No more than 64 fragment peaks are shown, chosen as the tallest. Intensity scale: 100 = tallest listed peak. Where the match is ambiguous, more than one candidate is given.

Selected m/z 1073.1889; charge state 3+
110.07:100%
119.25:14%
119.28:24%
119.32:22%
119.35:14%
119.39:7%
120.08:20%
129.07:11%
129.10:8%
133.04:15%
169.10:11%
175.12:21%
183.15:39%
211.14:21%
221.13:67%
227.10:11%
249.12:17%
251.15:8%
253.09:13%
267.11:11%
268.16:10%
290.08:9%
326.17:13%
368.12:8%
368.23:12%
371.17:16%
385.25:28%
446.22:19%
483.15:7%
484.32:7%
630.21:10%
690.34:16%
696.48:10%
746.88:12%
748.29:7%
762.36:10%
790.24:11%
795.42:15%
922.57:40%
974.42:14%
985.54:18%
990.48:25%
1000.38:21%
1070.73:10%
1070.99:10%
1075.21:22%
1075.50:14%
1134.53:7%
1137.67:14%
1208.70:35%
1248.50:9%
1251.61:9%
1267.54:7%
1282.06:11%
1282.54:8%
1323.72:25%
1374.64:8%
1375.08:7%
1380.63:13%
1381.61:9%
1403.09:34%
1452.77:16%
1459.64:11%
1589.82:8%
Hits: {"TFPLC[Carbamidomethyl]FDDHDPAVIHEN[Deamidated]ASQPEVLVPIR": "90%"}
Modifications: carbamidomethylation on C5 and deamidation on N17
Chemical formula: C144H217N37O45S
Monoisotopic mass: 3216.5550 Da
Mass error: -3.1 ppm
Matched intensity: 62%
Source protein: SWI/SNF-related matrix-associated actin-dependent regulator of chromatin subfamily B member 1 (SMARCB1, Q12824)
Species: Homo sapiens
Precursor neutral mass: 3216.545 Da
Residues whose order the peaks leave open: T1-F2, P3-D10, P11-I14, S19-Q20, P21-E22, V23-L24, P26-I27
Explained peaks:
110.07: imm. H
120.08: imm. F
133.04: imm. C(cam)
169.10: int PA
175.12: y1
183.15: int PL-CO
211.14: int PL
221.13: a2
227.10: int PE
249.12: b2
251.15: int IH
253.09: int DH
267.11: int HE
268.16: int PAV
326.17: int PEV
368.12: int DDH
368.23: y3-NH3
371.17: int PLC[Carbamidomethyl]
385.25: y3
483.15: int DDHD
484.32: y4
696.48: y6
795.42: y14(2+)
922.57: y8
985.54: y18(2+)
990.48: y26(3+)
1137.67: y10
1208.70: y11
1248.50: b10
1323.72: y12
1452.77: y13
1589.82: y14

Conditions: The sample was taken from Homo sapiens. Sample conditions: strain: Expi293F; material: purified recombinant PBAF complex bound to acetylated nucleosome; treatment: DSS cross-linking with ADP-BeF3. The protease used was trypsin. The peptide ions were fragmented by HCD; the mass spectrometer was Q Exactive.